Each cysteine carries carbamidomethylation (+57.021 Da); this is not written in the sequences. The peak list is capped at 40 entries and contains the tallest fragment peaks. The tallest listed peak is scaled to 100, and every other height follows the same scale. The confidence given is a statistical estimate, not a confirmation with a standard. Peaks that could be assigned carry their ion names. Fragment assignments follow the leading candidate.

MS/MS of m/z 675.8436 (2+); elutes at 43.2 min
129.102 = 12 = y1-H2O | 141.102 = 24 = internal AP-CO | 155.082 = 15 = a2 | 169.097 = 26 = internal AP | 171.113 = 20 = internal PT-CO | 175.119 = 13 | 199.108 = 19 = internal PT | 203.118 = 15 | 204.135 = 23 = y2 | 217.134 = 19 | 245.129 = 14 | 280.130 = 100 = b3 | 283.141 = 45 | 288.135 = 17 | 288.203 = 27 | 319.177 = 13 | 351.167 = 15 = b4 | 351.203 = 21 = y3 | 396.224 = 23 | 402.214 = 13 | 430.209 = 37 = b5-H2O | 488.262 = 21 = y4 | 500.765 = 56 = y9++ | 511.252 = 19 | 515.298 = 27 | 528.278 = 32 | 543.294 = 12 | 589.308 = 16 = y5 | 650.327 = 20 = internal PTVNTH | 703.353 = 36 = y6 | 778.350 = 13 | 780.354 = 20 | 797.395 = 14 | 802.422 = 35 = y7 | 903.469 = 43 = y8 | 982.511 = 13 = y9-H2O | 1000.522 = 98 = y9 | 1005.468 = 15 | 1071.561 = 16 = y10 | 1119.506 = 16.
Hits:
- [Gln->pyro-Glu]-QAPAPTVNTHFGK (prob. 99%)
Mods: cyclisation to pyroglutamate on the N-terminus
Molecular formula: C61H91N17O18
Monoisotopic mass: 1349.6728 Da
Error: -0.1 ppm
Explained intensity: 65%
Residues the ladder does not order: Q1-P3, G12-K13

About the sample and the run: Taxonomy: Homo sapiens. Sample conditions: clinical group: histologically normal; time: adult; material: frontal cortex; extract: basic reversed-phase peptide fractionation; method: basic reversed-phase fractionation, LTQ Orbitrap Elite; fraction: 03. The fragmentation method was HCD.